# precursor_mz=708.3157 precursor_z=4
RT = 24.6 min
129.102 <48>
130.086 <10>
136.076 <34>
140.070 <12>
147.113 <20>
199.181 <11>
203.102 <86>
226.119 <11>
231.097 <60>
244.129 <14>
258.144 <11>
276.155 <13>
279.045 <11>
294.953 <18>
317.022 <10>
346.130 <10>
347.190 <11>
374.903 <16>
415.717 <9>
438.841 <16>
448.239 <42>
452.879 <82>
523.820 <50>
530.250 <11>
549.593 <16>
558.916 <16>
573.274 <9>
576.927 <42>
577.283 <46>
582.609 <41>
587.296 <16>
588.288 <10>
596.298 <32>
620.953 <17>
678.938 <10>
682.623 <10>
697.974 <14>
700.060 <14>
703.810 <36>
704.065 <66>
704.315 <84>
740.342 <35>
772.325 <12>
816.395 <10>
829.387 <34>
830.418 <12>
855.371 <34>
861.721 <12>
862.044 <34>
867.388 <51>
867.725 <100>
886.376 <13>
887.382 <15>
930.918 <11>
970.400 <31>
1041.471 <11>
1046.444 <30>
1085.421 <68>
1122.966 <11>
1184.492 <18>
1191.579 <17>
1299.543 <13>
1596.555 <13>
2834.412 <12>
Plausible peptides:
* TEDKLKDNDTENKDVDDDYETAEK (confidence 99%)
Molecular formula: C115H180N30O53
Mass error: +0.9 ppm
Protein: AT-rich interactive domain-containing protein 4A (ARID4A, P29374)
Residues: 489-512
Protein's organism: Homo sapiens
Neutral mass: 2829.234 Da
Residues whose order the peaks leave open: T1-E2, K4-L5, K6-D7, N8-D9, T10-K13
Fragment annotation:
129.102 <48> "y1-H2O"
130.086 <10> "y1-NH3"
136.076 <34> "Y immonium"
140.070 <12> "unassigned"
147.113 <20> "y1"
199.181 <11> "unassigned"
203.102 <86> "a2"
226.119 <11> "unassigned"
231.097 <60> "b2"
244.129 <14> "internal DK"
258.144 <11> "y2-H2O"
276.155 <13> "y2"
279.045 <11> "unassigned"
294.953 <18> "unassigned"
317.022 <10> "unassigned"
346.130 <10> "b3"
347.190 <11> "y3"
374.903 <16> "unassigned"
415.717 <9> "b7²⁺"
438.841 <16> "unassigned"
448.239 <42> "y4"
452.879 <82> "unassigned"
523.820 <50> "unassigned"
530.250 <11> "b9²⁺"
549.593 <16> "b14³⁺"
558.916 <16> "unassigned"
573.274 <9> "unassigned"
576.927 <42> "unassigned"
577.283 <46> "y5"
582.609 <41> "b15³⁺"
587.296 <16> "b5"
588.288 <10> "unassigned"
596.298 <32> "unassigned"
620.953 <17> "b16³⁺"
678.938 <10> "unassigned"
682.623 <10> "unassigned"
697.974 <14> "unassigned"
700.060 <14> "unassigned"
703.810 <36> "parent-H2O⁴⁺"
704.065 <66> "parent-NH3⁴⁺"
704.315 <84> "parent-NH3⁴⁺ M+1"
740.342 <35> "y6"
772.325 <12> "unassigned"
816.395 <10> "unassigned"
829.387 <34> "unassigned"
830.418 <12> "b7"
855.371 <34> "y7"
861.721 <12> "unassigned"
862.044 <34> "unassigned"
867.388 <51> "y22³⁺"
867.725 <100> "y22³⁺ M+1"
886.376 <13> "y15²⁺"
887.382 <15> "unassigned"
930.918 <11> "b16²⁺"
970.400 <31> "y8"
1041.471 <11> "b9-H2O"
1046.444 <30> "unassigned"
1085.421 <68> "y9"
1122.966 <11> "unassigned"
1184.492 <18> "y10"
1191.579 <17> "unassigned"
1299.543 <13> "y11"
1596.555 <13> "unassigned"
2834.412 <12> "unassigned"

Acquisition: The sample is from Homo sapiens. Proteins were digested with trypsin. Method used for fragmentation: HCD.